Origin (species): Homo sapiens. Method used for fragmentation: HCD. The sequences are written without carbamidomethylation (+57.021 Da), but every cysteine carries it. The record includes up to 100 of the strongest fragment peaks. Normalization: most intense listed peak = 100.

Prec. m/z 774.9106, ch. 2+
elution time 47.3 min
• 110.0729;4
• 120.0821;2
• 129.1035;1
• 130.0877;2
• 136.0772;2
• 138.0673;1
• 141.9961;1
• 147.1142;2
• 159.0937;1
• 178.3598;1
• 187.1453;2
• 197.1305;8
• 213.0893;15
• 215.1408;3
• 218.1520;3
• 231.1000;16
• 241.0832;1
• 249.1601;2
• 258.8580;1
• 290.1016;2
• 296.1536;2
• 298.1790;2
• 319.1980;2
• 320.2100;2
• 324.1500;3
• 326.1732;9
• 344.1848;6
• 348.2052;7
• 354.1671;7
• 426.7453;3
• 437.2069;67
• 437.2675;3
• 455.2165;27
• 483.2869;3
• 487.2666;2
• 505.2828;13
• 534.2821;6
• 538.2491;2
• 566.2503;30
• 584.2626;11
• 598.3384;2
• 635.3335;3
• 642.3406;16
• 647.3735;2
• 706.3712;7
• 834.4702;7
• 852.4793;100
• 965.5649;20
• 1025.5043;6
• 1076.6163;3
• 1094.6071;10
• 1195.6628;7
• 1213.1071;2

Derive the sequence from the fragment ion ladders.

Neutral precursor mass: 1547.807 Da, from m/z 774.9106 at charge 2+.

y series (read from the C-terminus; start 19.018, water plus a proton):
y1 147.1142: +128.0964 = K
y2 218.1520: +71.0378 = A
y3 319.1980: +101.0460 = T
y4 505.2828: +186.0848 = W
y5 642.3406: +137.0578 = H
y7 852.4793: +210.1387 = maybe L/I + P; order not shown
y8 965.5649: +113.0856 = L/I
y9 1094.6071: +129.0422 = E
y10 1195.6628: +101.0557 = T
End of the y ladder to MH+: 353.15 = a gap, not read here

b ladder from the N-terminus, baseline proton = 1.007:
b? 241.0832: +240.0759 = a gap, not read here
b? 354.1671: +113.0839 = L/I
b? 455.2165: +101.0494 = T
b? 584.2626: +129.0461 = E

That gives [240.0759]LTEL[210.1387]HWTAK; these steps do not settle the rest. Each L may be isoleucine.

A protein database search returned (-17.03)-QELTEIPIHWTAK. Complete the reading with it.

240.0759: (-17.03)-QE, 240.075 by calculation
210.1387: PI, 210.137 by calculation
The peptide's calculated mass is 1547.798 Da.

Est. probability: 99%
Assignments:
ion	m/z
immonium H	110.0729
y1-H2O	129.1035
y1-NH3	130.0877
y1	147.1142
immonium W	159.0937
int. LT-CO	187.1453
int. LT-H2O	197.1305
a2	213.0893
int. LT	215.1408
y2	218.1520
int. TE	231.1000
b2	241.0832
int. HW-CO	296.1536
y3	319.1980
int. HW	324.1500
a3	326.1732
int. ELT	344.1848
int. PIH	348.2052
b3	354.1671
y7(2+)	426.7453
b4-H2O	437.2069
b4	455.2165
y8(2+)	483.2869
y4-H2O	487.2666
y4	505.2828
b5-H2O	566.2503
b5	584.2626
y10(2+)	598.3384
int. PIHWT	635.3335
y5	642.3406
int. PIHWTA	706.3712
y7-H2O	834.4702
y7	852.4793
y8	965.5649
y9	1094.6071
y10	1195.6628